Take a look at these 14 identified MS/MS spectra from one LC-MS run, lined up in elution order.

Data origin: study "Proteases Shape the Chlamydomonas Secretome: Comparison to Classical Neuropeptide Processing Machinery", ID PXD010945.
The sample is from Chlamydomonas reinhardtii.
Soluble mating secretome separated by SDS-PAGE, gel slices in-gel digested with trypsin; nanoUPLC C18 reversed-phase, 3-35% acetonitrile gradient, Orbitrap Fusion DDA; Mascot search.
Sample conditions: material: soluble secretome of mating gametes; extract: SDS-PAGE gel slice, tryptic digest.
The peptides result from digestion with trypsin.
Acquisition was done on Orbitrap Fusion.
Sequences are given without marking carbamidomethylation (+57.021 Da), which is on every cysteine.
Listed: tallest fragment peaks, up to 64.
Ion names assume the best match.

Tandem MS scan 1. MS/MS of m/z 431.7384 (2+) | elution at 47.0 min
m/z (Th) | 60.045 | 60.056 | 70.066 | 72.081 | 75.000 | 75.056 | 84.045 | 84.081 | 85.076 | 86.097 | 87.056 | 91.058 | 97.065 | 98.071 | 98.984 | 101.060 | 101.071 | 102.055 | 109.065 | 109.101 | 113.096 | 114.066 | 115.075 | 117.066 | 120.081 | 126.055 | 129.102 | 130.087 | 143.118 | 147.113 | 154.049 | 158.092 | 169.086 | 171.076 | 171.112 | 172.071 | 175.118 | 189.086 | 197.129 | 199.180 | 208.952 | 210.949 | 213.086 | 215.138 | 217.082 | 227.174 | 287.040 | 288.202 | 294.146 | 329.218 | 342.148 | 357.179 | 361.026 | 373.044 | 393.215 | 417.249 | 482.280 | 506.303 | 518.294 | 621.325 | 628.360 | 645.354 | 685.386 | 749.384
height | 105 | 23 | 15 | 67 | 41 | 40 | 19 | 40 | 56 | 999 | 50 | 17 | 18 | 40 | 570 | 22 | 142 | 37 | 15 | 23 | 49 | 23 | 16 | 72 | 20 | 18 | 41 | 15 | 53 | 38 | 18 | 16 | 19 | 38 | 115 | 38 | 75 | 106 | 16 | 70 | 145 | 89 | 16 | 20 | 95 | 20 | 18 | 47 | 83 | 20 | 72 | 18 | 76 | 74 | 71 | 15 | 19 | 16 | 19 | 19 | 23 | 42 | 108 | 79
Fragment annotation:
m/z 147.113: y1 +K
m/z 294.146: y2 +M[Oxidation]
m/z 393.215: y3 +V
m/z 506.303: y4 +I
m/z 621.325: y5 +D
m/z 749.384: y7 +GA
m/z 171.112: b2 +LG
m/z 357.179: b4 +AD
m/z 129.102: y1-H2O
m/z 130.087: y1-NH3
m/z 329.218: y3-CH4SO
m/z 628.360: y6-CH4SO
m/z 685.386: y7-CH4SO
m/z 143.118: a2
m/z 72.081: immonium V
m/z 84.081: immonium K-NH3
m/z 86.097: immonium L/I
Interpretation: LGADIVM[Oxidation]K (0.99)
Measured neutral mass: 861.462 Da

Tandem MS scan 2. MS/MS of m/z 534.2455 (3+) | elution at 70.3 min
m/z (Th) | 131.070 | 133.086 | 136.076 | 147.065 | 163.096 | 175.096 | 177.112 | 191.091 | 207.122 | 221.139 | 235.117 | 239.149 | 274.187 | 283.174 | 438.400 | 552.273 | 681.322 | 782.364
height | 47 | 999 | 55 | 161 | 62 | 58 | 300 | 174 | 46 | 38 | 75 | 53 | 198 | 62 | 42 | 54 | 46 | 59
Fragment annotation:
m/z 274.187: y2 +VR
m/z 552.273: y4 +YD
m/z 681.322: y5 +E
m/z 782.364: y6 +T
m/z 136.076: immonium Y
Interpretation: ADTM[Oxidation]EAALTEYDVR (0.90)
Organism: Chlamydomonas reinhardtii | Measured neutral mass: 1599.715 Da

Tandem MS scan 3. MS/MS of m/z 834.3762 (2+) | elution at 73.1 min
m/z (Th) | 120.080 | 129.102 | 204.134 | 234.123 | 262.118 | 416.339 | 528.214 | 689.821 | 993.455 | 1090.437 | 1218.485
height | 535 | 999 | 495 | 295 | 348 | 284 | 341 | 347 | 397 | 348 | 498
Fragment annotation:
m/z 204.134: y2 +GK
m/z 993.455: y9
m/z 262.118: b2 +NF
m/z 528.214: b4 +EH
m/z 1090.437: b9
m/z 1218.485: b10 +Q
m/z 129.102: y1-H2O
m/z 234.123: a2
m/z 120.080: immonium F
Interpretation: NFEHFNDGEQFVGK (0.90)
Organism: Chlamydomonas reinhardtii | Measured neutral mass: 1666.738 Da

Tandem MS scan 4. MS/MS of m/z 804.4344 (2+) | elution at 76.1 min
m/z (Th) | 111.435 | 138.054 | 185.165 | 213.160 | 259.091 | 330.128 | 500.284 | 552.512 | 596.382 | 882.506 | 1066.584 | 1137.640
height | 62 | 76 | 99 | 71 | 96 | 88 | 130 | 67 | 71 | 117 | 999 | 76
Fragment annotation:
m/z 500.284: y4
m/z 882.506: y8
m/z 1066.584: y10 +PS
m/z 1137.640: y11 +A
m/z 213.160: b2 +LV
m/z 185.165: a2
m/z 259.091: EE internal
m/z 330.128: EEA internal
Interpretation: LVEEAPSPALTPEVR (0.90)
Organism: Chlamydomonas reinhardtii | Measured neutral mass: 1606.854 Da

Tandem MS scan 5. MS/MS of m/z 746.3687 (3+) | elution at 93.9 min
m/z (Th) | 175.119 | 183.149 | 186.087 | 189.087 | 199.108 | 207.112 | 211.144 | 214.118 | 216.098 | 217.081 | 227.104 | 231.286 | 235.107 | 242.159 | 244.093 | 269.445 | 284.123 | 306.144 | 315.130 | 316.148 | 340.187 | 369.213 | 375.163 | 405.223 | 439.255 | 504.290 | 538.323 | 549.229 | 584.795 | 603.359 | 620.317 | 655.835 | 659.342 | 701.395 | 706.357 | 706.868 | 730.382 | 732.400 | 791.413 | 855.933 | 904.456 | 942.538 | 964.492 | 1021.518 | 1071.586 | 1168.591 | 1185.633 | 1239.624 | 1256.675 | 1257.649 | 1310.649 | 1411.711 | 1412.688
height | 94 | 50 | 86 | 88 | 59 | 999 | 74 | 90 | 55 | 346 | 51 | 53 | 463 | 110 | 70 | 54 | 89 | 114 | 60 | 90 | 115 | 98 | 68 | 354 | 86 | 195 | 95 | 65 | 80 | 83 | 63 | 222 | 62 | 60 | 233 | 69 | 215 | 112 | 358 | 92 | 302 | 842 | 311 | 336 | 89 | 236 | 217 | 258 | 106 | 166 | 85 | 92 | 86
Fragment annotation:
m/z 175.119: y1 +R
m/z 659.342: y6
m/z 730.382: y7 +A
m/z 964.492: y9 +PH
m/z 1021.518: y10 +G
m/z 1168.591: y11 +F
m/z 584.795: y11++
m/z 1239.624: y12 +A
m/z 620.317: y12++
m/z 1310.649: y13 +A
m/z 655.835: y13++
m/z 1411.711: y14 +T
m/z 706.357: y14++
m/z 791.413: y16++ +GL
m/z 855.933: y17++ +E
m/z 904.456: y18++ +P
m/z 217.081: b2 +TD
m/z 316.148: b3 +V
m/z 189.087: a2
m/z 284.123: PEG internal
Interpretation: TDVNPEGLTAAFGPHAQAVADR (0.99)
Organism: Chlamydomonas reinhardtii | Measured neutral mass: 2236.084 Da

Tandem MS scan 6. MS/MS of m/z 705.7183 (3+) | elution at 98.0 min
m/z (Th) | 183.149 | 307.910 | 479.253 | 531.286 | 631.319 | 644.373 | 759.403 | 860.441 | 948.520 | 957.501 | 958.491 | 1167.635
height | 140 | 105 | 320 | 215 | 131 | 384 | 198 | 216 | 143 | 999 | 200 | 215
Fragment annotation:
m/z 531.286: y5
m/z 644.373: y6 +L
m/z 759.403: y7 +D
m/z 860.441: y8 +T
m/z 957.501: y9 +P
m/z 479.253: y9++
m/z 1167.635: y11 +PI
m/z 948.520: b11
Interpretation: ISPAPPGAGTVPIPTDLPTSAR (0.90)
Measured neutral mass: 2114.133 Da

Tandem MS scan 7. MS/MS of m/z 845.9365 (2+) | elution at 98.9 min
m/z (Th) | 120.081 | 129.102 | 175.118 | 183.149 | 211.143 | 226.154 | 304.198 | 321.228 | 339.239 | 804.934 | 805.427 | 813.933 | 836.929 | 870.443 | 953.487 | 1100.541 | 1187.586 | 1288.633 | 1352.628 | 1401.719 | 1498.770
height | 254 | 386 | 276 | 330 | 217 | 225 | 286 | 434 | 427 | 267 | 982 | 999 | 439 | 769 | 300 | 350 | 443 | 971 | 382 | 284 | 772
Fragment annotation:
m/z 175.118: y1 +R
m/z 870.443: y7
m/z 1352.628: y11
m/z 226.154: b2 +KP
m/z 339.239: b3 +L
m/z 953.487: y8-CH4SO
m/z 1187.586: y10-CH4SO
m/z 1288.633: y11-CH4SO
m/z 1401.719: y12-CH4SO
m/z 1498.770: y13-CH4SO
m/z 321.228: b3-H2O
m/z 813.933: prec-CH4SO++
m/z 836.929: prec-H2O++
m/z 183.149: PL-CO internal
m/z 211.143: PL internal
m/z 120.081: immonium F
Interpretation: KPLTSFM[Oxidation]YFSNAIR (0.90)
Organism: Chlamydomonas reinhardtii | Measured neutral mass: 1689.858 Da

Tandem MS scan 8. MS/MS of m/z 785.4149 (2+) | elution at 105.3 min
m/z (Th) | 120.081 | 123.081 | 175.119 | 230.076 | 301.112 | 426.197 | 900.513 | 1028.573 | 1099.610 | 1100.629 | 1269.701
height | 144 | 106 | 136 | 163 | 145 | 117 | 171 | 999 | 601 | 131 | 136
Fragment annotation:
m/z 175.119: y1 +R
m/z 900.513: y8
m/z 1028.573: y10 +GA
m/z 1099.610: y11 +A
m/z 1269.701: y13 +GL
m/z 230.076: b2 +ND
m/z 301.112: b3 +A
Interpretation: NDAGLAGAELALAVER (0.90)
Organism: Chlamydomonas reinhardtii | Measured neutral mass: 1568.815 Da

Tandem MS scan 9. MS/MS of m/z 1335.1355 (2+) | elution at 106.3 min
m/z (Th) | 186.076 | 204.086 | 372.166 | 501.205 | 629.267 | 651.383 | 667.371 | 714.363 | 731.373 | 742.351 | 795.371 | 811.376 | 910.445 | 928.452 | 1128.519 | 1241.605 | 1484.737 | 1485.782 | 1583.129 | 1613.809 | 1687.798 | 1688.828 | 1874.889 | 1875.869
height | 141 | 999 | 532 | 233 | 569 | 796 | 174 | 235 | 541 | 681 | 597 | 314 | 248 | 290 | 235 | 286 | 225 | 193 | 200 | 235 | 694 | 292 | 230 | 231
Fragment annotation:
m/z 795.371: y7
m/z 372.166: b3 +AYH
m/z 501.205: b4 +E
m/z 629.267: b5 +Q
m/z 742.351: b6 +L
m/z 928.452: b8 +SV
m/z 1241.605: b11 +AEI
m/z 1874.889: b17
m/z 731.373: y7-CH4SO
m/z 811.376: b7-H2O
m/z 910.445: b8-H2O
Interpretation: AYHEQLSVAEITNAAFEPASM[Oxidation]M[Oxidation]VK (0.90)
Measured neutral mass: 2668.256 Da

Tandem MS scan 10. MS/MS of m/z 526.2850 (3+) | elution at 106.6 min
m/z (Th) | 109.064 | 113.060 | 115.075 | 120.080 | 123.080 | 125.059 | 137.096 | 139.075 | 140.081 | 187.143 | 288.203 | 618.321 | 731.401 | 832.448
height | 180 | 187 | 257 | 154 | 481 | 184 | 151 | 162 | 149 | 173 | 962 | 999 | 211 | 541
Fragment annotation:
m/z 288.203: y2 +LR
m/z 618.321: y5 +SQD
m/z 731.401: y6 +L
m/z 832.448: y7 +T
m/z 120.080: immonium F
Interpretation: FSLPGSGVTLSQDLR (0.90)
Organism: Chlamydomonas reinhardtii | Measured neutral mass: 1575.833 Da

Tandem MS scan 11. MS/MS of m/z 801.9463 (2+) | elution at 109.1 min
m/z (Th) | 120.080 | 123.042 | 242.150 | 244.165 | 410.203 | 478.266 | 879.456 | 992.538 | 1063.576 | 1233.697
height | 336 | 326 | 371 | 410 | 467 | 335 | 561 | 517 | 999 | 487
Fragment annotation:
m/z 244.165: y2 +PK
m/z 478.266: y4 +YA
m/z 879.456: y9
m/z 992.538: y10 +L
m/z 1063.576: y11 +A
m/z 242.150: b3 +AGL
m/z 410.203: b5-NH3
Interpretation: AGLQGLALSAAATYAPK (0.90)
Organism: Chlamydomonas reinhardtii | Measured neutral mass: 1601.878 Da

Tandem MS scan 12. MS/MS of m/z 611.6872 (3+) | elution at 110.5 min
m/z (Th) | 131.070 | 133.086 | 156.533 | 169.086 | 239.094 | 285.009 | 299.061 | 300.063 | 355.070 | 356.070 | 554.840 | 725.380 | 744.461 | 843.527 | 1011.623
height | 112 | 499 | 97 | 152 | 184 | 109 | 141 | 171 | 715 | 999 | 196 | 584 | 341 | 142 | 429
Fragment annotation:
m/z 744.461: y6
m/z 843.527: y7 +V
m/z 1011.623: y9 +PA
m/z 554.840: y10++ +P
m/z 725.380: b7
Interpretation: KLEDPAAPPAVTLELLR (0.90)
Organism: Chlamydomonas reinhardtii | Measured neutral mass: 1832.040 Da

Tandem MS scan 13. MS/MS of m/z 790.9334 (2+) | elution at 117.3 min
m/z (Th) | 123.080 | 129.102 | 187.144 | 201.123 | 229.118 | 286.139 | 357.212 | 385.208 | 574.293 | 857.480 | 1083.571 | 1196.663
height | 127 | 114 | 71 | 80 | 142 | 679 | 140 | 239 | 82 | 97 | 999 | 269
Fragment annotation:
m/z 574.293: y5
m/z 857.480: y8 +LAV
m/z 1083.571: y10 +PE
m/z 1196.663: y11 +L
m/z 229.118: b2 +DL
m/z 286.139: b3 +G
m/z 385.208: b4 +V
m/z 201.123: a2
m/z 357.212: a4
Interpretation: DLGVLPELAVAQAER (0.90)
Organism: Chlamydomonas reinhardtii | Measured neutral mass: 1579.852 Da

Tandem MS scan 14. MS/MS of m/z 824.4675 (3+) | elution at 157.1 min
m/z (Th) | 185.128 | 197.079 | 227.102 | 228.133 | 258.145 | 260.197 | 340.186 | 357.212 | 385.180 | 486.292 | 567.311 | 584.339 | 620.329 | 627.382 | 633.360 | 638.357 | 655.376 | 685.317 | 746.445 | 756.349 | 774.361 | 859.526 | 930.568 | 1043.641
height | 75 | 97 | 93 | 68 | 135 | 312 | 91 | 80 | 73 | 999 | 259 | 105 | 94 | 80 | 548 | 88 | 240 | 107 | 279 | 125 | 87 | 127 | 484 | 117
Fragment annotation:
m/z 260.197: y2 +LK
m/z 486.292: y4 +PE
m/z 633.360: y5 +F
m/z 746.445: y6 +I
m/z 859.526: y7 +L
m/z 930.568: y8 +A
m/z 1043.641: y9 +I
m/z 258.145: b3 +SGL
m/z 357.212: b4 +V
m/z 584.339: b6 +NL
m/z 655.376: b7 +A
m/z 567.311: b6-NH3
m/z 627.382: a7
m/z 185.128: LA internal
m/z 227.102: PE internal
m/z 228.133: NL internal
m/z 340.186: PEL internal
Interpretation: SGLVNLAPTSTGSATAIALIFPELK (0.90)
Organism: Chlamydomonas reinhardtii | Measured neutral mass: 2470.381 Da